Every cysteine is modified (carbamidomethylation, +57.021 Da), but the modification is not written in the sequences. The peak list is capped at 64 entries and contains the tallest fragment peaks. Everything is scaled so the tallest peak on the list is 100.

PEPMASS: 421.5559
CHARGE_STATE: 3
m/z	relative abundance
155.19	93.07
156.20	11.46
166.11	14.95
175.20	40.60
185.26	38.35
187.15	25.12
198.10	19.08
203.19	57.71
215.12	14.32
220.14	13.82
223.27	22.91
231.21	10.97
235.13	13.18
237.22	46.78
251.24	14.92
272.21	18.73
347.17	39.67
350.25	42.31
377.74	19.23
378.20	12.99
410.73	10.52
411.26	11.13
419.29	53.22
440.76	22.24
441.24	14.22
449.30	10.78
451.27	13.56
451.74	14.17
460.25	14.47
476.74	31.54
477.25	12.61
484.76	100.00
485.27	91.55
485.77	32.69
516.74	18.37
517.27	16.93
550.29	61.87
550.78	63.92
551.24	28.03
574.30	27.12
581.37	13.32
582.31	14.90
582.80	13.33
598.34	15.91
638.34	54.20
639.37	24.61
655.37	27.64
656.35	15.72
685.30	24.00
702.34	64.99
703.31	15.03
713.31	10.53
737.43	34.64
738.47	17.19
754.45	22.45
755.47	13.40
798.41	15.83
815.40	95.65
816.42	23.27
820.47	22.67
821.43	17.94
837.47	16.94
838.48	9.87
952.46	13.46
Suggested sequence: VMMM(ox)VGGLRPR
Confidence: 75%
Alternatives: VMM(ox)MVGGLRPR (prob. 25%)
From protein: Nitrogenase protein alpha chain (nifD, O84929)
Position in protein: 353-363
Taxon: Trichodesmium erythraeum
Neutral mass: 1261.646 Da
Peak identities under the best match:
175.20 → y1
203.19 → a2
231.21 → b2
272.21 → y2
377.74 → y7 2+
411.26 → y3-NH3
451.74 → y8 2+
516.74 → y9 2+
582.31 → y10 2+
598.34 → y5
655.37 → y6
754.45 → y7
755.47 → y7 isotope

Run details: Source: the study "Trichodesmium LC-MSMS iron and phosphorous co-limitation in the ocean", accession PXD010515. Material from Trichodesmium erythraeum IMS101 was analysed. Experimental condition: strain: IMS101. The digestion used trypsin. Mass spectrometer used: Orbitrap Fusion. Low-resolution MS/MS; allow 0.5 m/z on fragment masses.